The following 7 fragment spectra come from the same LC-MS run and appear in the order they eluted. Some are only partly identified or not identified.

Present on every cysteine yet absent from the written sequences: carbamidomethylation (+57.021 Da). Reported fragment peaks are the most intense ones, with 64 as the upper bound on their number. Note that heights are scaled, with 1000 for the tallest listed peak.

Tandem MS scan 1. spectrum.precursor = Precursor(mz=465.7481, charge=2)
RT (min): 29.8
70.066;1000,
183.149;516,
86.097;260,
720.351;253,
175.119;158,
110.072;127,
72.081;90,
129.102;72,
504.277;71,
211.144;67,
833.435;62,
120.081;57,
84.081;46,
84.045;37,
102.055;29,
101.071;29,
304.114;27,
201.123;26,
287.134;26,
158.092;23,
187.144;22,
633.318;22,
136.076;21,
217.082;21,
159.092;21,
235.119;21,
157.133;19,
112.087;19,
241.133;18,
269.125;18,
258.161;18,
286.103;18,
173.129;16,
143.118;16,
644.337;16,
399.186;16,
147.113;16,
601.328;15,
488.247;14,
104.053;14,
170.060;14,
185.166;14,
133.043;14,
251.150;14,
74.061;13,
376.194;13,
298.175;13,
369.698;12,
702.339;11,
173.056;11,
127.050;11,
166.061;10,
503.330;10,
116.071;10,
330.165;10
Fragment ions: 175.119 (y1 +R) | 504.277 (y4 +SLE) | 633.318 (y5 +E) | 720.351 (y6 +S) | 833.435 (y7 +I) | 211.144 (b2 +PI) | 298.175 (b3 +S) | 158.092 (y1-NH3) | 287.134 (y2-NH3) | 702.339 (y6-H2O) | 183.149 (a2) | 173.129 (int(IS-CO)) | 201.123 (int(IS)) | 217.082 (int(SE)) | 286.103 (int(SES-H2O)) | 304.114 (int(SES)) | 330.165 (int(ISE)) | 70.066 (immonium P) | 84.045 (immonium E-H2O) | 86.097 (immonium L/I) | 102.055 (immonium E) | 112.087 (immonium R-NH3)
Ranked matches:
  PISESLER (0.80)

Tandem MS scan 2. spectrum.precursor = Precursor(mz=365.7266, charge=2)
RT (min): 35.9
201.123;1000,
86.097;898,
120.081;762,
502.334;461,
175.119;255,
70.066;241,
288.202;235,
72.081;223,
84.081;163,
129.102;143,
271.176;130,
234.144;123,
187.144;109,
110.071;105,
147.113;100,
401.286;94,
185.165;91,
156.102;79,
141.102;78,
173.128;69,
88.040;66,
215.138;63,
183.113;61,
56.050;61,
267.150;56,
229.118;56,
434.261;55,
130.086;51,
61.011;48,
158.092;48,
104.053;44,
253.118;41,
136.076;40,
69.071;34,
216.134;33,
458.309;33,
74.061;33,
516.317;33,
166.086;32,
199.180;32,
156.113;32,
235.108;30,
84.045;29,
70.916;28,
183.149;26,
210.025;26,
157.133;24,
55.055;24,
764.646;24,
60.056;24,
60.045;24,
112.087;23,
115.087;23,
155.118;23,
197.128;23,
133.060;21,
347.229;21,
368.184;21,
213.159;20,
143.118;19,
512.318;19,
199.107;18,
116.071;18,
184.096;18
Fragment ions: 147.113 (y1 +K) | 347.229 (y3 +VT) | 434.261 (y4 +S) | 129.102 (y1-H2O) | 130.086 (y1-NH3) | 183.113 (b2-NH3) | 60.045 (immonium S) | 70.066 (immonium P) | 72.081 (immonium V) | 74.061 (immonium T) | 84.081 (immonium K-NH3)
Ranked matches:
  KAPSVTK (0.25)

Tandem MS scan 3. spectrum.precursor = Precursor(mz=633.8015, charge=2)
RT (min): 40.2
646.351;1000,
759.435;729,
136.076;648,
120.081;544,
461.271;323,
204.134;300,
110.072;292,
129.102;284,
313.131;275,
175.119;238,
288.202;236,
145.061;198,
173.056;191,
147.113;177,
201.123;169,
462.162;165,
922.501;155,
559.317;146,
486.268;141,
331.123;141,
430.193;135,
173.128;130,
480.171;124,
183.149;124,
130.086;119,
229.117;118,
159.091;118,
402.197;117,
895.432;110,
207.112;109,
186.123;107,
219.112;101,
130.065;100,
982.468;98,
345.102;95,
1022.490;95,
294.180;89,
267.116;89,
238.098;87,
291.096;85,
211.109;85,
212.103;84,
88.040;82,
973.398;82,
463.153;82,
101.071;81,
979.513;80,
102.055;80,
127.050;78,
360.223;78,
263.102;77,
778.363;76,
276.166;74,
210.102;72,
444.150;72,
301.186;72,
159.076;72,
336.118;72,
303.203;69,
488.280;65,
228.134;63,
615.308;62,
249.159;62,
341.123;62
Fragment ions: none made
Ranked matches: none found

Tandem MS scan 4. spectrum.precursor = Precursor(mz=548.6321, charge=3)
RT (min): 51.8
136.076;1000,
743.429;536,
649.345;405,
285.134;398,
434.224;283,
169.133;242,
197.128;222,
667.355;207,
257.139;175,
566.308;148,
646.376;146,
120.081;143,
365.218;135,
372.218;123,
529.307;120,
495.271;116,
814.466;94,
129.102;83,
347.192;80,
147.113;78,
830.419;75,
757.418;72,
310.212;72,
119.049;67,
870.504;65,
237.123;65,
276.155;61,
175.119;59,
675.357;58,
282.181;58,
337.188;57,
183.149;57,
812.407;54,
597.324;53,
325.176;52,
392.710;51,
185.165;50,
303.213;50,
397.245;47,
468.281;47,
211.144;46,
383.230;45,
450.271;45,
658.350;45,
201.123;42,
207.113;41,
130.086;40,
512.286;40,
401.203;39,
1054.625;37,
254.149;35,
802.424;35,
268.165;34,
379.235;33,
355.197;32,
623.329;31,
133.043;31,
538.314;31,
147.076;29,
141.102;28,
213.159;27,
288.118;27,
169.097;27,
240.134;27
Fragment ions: none made
Ranked matches: no reliable match

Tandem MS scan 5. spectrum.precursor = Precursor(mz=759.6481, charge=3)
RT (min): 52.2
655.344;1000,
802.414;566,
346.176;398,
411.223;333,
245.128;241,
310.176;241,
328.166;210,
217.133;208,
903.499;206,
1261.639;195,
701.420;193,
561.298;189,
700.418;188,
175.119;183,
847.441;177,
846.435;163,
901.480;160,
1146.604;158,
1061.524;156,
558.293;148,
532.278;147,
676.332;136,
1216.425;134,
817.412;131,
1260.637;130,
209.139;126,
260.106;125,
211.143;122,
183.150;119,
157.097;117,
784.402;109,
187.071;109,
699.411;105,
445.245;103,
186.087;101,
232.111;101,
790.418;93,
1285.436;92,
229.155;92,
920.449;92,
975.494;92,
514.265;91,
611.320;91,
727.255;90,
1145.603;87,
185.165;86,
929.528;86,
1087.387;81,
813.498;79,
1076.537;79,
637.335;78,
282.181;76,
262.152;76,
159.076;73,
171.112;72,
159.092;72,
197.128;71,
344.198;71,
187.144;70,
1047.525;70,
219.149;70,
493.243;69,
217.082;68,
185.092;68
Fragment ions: none made
Ranked matches: no confident match

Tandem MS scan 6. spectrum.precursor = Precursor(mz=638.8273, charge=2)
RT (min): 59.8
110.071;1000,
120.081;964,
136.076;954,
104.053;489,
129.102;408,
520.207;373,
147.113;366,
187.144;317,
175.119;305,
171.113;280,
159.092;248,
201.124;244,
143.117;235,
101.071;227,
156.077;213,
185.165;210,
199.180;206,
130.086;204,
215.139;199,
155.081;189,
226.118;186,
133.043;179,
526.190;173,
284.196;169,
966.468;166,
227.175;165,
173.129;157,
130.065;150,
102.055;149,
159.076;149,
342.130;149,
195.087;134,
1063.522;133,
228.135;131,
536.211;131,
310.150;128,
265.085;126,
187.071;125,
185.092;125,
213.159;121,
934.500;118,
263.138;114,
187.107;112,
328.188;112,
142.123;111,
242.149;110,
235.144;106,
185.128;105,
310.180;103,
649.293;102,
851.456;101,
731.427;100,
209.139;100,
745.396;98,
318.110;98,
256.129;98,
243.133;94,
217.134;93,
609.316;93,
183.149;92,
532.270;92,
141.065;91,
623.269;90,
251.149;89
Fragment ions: none made
Ranked matches: no confident match

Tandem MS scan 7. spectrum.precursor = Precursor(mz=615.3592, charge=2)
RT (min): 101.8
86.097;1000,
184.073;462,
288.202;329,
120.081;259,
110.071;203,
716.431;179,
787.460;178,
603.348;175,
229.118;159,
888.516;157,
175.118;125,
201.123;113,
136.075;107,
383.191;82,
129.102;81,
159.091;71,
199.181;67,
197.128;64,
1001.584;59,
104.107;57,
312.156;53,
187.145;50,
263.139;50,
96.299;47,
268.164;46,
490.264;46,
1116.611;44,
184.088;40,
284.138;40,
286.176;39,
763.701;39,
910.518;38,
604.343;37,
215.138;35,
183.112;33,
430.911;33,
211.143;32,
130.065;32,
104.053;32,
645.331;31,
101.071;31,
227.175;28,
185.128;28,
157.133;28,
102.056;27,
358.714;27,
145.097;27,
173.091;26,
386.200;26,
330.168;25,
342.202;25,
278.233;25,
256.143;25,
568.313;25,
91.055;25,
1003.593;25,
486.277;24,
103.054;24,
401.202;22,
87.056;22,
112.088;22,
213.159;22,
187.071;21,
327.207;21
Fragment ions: none made
Ranked matches: unidentified

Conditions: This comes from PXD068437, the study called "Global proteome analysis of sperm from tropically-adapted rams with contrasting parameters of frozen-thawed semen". The sample is from Ovis aries. Label-free shotgun proteomics of sperm from tropically adapted hair rams classified as high or low semen freezability based on the loss of post-thaw motility. Each ram contributed two pooled sperm samples, from odd- and even-numbered collection days, each run in technical duplicate. The aim was to find proteins linked to sperm cryotolerance. Washed sperm lysed in urea buffer, acetone-precipitated, reduced with DTT, alkylated with iodoacetamide, trypsin digested, C18 desalted; nano-UHPLC C18 with 170 min gradient, Q Exactive Plus, positive-mode DDA top-20 HCD, technical duplicates. Experimental condition: strain: hair sheep. Peptides were generated by digestion with trypsin. For these measurements the instrument was Q Exactive Plus.